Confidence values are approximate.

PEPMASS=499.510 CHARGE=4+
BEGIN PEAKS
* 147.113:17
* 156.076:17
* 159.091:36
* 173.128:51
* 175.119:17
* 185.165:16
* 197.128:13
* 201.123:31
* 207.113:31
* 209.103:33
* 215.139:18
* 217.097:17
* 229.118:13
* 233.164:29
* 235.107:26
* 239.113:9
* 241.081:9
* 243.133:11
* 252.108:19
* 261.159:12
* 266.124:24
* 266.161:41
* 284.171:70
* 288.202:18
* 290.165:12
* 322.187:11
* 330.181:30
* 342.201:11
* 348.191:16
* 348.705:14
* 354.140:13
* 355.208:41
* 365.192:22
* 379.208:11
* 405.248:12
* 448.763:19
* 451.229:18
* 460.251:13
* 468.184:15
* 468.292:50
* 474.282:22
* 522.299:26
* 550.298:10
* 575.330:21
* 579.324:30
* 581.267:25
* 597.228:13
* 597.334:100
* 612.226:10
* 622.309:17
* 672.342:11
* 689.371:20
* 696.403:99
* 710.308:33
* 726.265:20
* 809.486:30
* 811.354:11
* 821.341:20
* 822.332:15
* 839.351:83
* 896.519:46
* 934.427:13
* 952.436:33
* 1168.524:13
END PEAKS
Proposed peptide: LNHTDEELFSLVELAHK, probability 0.99
Modified residues: none | Formula: C89H139N23O29 | Calculated mass: 1994.0109 Da | Backbone bonds with an ion: 13 of 16 | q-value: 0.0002 | From protein: Amidohydrolase family (COPRO5265_1117, B5Y9H8) | Location: 203-219 | Taxon: Coprothermobacter proteolyticus
Assigned peaks: y1 147.113 | SL-CO internal 173.128 | SL internal 201.123 | FS-CO internal 207.113 | AH internal 209.103 | EL-CO internal 215.139 | FS-H2O internal 217.097 | VE internal 229.118 | LF-CO internal 233.164 | FS internal 235.107 | HT internal 239.113 | EL internal 243.133 | NH internal 252.108 | LF internal 261.159 | y2-H2O 266.161 | y2 284.171 | y5-H2O(2+) 290.165 | LAH internal 322.187 | LFS-H2O internal 330.181 | LVE internal 342.201 | LFS internal 348.191 | y6(2+) 348.705 | HTD internal 354.140 | y3 355.208 | b3 365.192 | y7(2+) 405.248 | y8(2+) 448.763 | ELAH internal 451.229 | NHTD internal 468.184 | y4 468.292 | y9(2+) 522.299 | y5-H2O 579.324 | b5 581.267 | y5 597.334 | y6 696.403 | b6 710.308 | y7 809.486 | a7 811.354 | b7-H2O 821.341 | b7-NH3 822.332 | b7 839.351 | y8 896.519 | b8-H2O 934.427 | b8 952.436 | b10-H2O 1168.524

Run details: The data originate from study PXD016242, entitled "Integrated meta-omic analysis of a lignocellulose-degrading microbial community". Sample conditions: organism: SEM1b microbial consortium (Ruminiclostridium thermocellum, Coprothermobacter proteolyticus, Methanothermobacter thermautotrophicus and others); material: cells from culture; medium: spruce cellulose medium; time: 18 h. Protease used: trypsin. Which instrument and fragmentation? Q Exactive and HCD.